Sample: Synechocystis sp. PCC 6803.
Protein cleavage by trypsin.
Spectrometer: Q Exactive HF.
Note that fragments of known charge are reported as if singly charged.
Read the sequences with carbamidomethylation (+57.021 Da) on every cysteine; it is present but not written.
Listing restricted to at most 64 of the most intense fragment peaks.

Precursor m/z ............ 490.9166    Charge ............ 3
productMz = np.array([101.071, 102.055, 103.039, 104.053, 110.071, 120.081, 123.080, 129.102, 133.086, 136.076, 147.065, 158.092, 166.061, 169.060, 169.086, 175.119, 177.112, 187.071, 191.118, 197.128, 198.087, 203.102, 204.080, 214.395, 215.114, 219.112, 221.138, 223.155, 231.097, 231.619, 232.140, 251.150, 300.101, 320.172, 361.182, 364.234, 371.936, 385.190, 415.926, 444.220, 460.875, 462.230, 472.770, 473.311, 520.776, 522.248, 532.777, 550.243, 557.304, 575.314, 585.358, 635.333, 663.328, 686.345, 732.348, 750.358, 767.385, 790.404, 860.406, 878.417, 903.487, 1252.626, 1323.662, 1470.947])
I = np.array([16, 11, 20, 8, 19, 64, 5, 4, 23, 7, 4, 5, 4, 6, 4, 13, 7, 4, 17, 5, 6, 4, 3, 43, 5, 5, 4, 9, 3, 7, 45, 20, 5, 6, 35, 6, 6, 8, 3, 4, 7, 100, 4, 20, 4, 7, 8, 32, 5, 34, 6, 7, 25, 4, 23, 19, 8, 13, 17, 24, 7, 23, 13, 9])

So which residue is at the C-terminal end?
Arginine [R].

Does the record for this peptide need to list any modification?
No, none to report.

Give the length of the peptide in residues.
Residue count: 13.

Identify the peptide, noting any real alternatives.
* EGMIHISQLTEGR, probability 0.99

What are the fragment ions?
101.071 = Imm-Q, 102.055 = a1, 104.053 = Imm-M, 110.071 = Imm-H, 158.092 = y1-NH3, 169.060 = b2-H2O, 175.119 = y1, 187.071 = b2, 203.102 = internal-TE-CO, 215.114 = y2-NH3, 223.155 = internal-IH-CO, 231.097 = internal-TE, 231.619 = y4²⁺, 232.140 = y2, 251.150 = internal-IH, 300.101 = b3-H2O, 361.182 = y3, 364.234 = internal-IHI, 444.220 = y4-H2O, 462.230 = y4, 520.776 = y9²⁺, 550.243 = b5-H2O, 557.304 = y5-H2O, 575.314 = y5, 663.328 = b6-H2O, 686.345 = y6-NH3, 750.358 = b7-H2O, 790.404 = y7, 878.417 = b8-H2O, 903.487 = y8

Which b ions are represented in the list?
b2.

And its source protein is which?
Polyribonucleotide nucleotidyltransferase (pnp, P72659), residues 657 to 669.

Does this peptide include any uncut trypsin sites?
None present.

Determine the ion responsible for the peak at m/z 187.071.
m/z 187.071 is b2: the first 2 residues (EG), charge 1+.